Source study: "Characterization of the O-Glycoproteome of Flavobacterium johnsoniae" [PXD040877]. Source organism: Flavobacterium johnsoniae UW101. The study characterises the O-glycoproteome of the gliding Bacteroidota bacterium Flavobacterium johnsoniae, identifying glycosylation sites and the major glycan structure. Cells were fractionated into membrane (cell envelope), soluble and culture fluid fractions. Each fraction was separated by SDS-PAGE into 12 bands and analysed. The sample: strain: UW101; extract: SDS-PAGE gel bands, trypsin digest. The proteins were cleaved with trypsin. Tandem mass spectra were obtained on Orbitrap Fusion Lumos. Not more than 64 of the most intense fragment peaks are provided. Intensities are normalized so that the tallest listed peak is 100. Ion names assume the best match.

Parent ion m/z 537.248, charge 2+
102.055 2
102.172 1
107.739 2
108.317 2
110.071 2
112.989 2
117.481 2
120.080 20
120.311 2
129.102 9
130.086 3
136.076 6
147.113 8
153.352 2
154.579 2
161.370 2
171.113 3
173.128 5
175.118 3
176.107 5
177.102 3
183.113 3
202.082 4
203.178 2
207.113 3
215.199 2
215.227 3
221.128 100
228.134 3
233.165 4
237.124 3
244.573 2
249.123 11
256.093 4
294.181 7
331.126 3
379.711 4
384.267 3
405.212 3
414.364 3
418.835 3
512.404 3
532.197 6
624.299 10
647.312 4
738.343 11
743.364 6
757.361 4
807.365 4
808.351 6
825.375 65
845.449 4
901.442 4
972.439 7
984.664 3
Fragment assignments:
147.113 y1
294.181 y2
624.299 y5
738.343 y6
825.375 y7
972.439 y8
249.123 b2
129.102 y1-18
130.086 y1-17
405.212 y3-18
807.365 y7-18
808.351 y7-17
221.128 a2
202.082 int. SN
331.126 int. SNE
102.055 imm. E
120.080 imm. F
Ranked matches:
* TFSNSNEFK (99%)
Modified residues: none; Calculated mass: 1072.4825 Da; Explained intensity: 70%; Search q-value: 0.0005; Protein match: Candidate beta-glycosidase glycoside hydrolase family 5 (Fjoh_1905, A5FIN0); Location: 557-565